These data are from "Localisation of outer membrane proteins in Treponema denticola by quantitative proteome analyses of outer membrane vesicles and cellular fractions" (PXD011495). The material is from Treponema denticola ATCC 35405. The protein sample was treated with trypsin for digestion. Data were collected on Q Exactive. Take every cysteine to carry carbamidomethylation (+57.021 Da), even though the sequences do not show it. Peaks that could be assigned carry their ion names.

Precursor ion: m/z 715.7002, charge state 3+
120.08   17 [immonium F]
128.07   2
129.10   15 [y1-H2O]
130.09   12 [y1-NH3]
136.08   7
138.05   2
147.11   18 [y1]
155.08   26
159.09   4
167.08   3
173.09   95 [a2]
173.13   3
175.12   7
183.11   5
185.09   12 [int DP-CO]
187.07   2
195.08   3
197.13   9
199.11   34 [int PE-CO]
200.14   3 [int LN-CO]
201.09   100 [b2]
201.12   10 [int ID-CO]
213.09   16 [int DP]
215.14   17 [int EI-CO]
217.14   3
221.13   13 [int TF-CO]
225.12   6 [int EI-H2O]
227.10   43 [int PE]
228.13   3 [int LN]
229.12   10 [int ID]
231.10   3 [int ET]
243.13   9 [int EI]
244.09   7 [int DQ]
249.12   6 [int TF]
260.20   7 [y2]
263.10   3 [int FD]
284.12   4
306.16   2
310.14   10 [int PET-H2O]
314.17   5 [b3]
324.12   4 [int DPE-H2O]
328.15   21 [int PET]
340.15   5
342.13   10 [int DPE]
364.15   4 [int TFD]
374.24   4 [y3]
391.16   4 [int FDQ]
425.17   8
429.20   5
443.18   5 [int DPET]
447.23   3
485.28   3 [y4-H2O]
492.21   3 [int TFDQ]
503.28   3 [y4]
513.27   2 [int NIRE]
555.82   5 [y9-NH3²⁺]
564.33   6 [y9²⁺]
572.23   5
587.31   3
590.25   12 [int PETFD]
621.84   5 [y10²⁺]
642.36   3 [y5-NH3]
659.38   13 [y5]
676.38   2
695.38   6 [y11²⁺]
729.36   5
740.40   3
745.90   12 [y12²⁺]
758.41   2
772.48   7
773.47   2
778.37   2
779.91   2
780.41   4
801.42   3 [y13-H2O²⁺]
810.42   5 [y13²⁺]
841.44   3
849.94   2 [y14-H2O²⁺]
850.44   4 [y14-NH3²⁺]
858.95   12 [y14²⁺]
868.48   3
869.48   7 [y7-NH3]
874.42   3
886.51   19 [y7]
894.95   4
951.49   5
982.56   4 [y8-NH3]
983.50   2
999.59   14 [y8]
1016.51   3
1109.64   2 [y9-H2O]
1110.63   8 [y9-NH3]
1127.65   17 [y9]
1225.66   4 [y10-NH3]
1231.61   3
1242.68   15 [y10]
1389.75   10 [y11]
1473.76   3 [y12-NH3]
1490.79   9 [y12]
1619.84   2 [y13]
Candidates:
1. AEIDPETFDQLNIRENIK | 99%
Molecular formula: C93H149N25O33
Precursor error: +1.8 ppm
Share of listed intensity explained: 82%
Protein's organism: Treponema denticola
Residues the ladder does not order: A1-E2, N12-I13